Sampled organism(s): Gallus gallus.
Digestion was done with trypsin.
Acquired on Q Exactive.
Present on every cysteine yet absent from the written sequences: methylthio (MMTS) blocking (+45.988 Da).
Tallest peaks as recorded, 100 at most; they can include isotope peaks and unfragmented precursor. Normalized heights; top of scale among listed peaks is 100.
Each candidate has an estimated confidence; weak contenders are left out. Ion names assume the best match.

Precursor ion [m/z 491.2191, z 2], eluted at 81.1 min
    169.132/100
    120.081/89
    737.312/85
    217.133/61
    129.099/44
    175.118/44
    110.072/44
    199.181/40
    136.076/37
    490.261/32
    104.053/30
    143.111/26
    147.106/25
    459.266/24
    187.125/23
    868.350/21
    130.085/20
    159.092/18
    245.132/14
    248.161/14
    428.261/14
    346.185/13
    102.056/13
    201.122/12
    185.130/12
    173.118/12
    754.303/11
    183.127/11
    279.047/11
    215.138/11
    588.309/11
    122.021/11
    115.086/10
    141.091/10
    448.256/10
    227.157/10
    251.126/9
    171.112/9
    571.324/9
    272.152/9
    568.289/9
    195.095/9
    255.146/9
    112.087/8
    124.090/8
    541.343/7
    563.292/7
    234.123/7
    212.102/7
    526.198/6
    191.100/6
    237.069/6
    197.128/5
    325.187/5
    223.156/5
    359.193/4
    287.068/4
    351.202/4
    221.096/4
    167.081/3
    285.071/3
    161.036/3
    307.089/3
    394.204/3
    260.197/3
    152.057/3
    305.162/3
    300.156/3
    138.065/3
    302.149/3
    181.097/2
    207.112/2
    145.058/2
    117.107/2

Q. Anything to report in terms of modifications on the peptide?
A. No.

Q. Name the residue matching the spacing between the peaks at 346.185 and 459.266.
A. The gap is 113.081, which matches leucine or isoleucine (L/I), residue mass 113.084.

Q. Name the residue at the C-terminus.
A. Arginine (R)

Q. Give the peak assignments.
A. 175.118 -> y1 | 346.185 -> y3 | 459.266 -> y4 | 588.309 -> y5 | 737.312 -> y6 | 868.350 -> y7 | 245.132 -> b2 | 217.133 -> a2 | 300.156 -> internal ELG | 102.056 -> imm E | 104.053 -> imm M | 112.087 -> imm R-NH3

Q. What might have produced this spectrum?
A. LMCELGNR, firm, 99%

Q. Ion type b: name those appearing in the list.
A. b2.

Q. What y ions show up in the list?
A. y1, y3, y4, y5, y6 and y7.